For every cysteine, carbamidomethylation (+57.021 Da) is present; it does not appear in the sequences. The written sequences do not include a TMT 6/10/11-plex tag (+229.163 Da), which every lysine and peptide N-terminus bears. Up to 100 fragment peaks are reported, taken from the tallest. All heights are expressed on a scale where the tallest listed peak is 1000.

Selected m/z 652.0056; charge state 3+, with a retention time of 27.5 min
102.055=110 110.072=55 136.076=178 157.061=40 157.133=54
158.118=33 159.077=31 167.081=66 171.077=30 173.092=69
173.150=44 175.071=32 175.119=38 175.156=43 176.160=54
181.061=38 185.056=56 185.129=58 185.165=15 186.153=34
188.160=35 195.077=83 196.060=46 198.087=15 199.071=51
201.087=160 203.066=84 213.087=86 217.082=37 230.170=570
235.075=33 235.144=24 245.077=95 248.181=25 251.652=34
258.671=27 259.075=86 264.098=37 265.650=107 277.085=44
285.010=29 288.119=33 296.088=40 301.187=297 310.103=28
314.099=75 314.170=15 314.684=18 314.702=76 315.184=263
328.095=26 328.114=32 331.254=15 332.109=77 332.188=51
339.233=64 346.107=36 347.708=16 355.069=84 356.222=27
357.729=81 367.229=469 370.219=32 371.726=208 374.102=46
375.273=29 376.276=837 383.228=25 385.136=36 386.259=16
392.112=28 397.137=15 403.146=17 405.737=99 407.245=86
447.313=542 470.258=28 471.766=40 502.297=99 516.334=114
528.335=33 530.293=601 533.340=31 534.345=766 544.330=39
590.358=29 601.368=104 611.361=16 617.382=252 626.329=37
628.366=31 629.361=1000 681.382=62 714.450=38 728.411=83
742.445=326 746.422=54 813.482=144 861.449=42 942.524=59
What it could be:
#1 HYVIAESDEM(+15.99)SAK (firm)
Modified residues: oxidation on M10
Formula: C79[13C]8H138N18[15N]2O28S
Theoretical neutral mass: 1952.9919 Da
Precursor mass error: +1.6 ppm
Intensity explained: 79%
Organism: Mus musculus
Neutral mass: 1952.995 Da
Order not fixed by the main ion series: S7-E9
Fragment annotation:
| m/z | ion |
|---|---|
| 376.276 | y1 +K |
| 447.313 | y2 +A |
| 534.345 | y3 +S |
| 681.382 | y4 +M(+15.99) |
| 367.229 | b1 +H |
| 530.293 | b2 +Y |
| 265.650 | b2^2+ |
| 629.361 | b3 +V |
| 315.184 | b3^2+ |
| 742.445 | b4 +I |
| 371.726 | b4^2+ |
| 813.482 | b5 +A |
| 407.245 | b5^2+ |
| 942.524 | b6 +E |
| 471.766 | b6^2+ |
| 516.334 | y3-18 |
| 258.671 | y3-18^2+ |
| 617.382 | y4-64 |
| 332.188 | y4-18^2+ |
| 746.422 | y5-64 |
| 861.449 | y6-64 |
| 339.233 | a1 |
| 502.297 | a2 |
| 601.368 | a3 |
| 714.450 | a4 |
| 157.133 | int(IA-28) |
| 159.077 | int(SA) |
| 173.092 | int(AE-28) |
| 175.071 | int(SD-28) |
| 185.056 | int(SD-18) |
| 185.129 | int(IA) |
| 199.071 | int(ES-18) |
| 201.087 | int(AE) |
| 203.066 | int(SD) |
| 217.082 | int(ES) |
| 235.075 | int(M(+15.99)S) |
| 245.077 | int(DE) |
| 259.075 | int(EM(+15.99)-18) |
| 277.085 | int(EM(+15.99)) |
| 288.119 | int(AES) |
| 314.099 | int(ESD-18) |
| 314.170 | int(IAE) |
| 332.109 | int(ESD) |
| 374.102 | int(DEM(+15.99)-18) |
| 392.112 | int(DEM(+15.99)) |
| 403.146 | int(AESD) |
| 102.055 | immonium E |
| 110.072 | immonium H |
| 136.076 | immonium Y |
| 230.170 | cleaved tag |

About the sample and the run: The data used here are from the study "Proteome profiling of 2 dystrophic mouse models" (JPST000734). The sample analysed here came from Mus musculus. Experimental condition: strain: C57BL/6 background; material: tibialis anterior muscle; health: mixed: healthy and Duchenne muscular dystrophy models; multiplexed genotypes: wild type, mdx, mdx52 (3 mice each); fraction: IEF fraction 67. The protein sample was treated with trypsin for digestion. Fragment spectra were generated by HCD and measured on Q Exactive.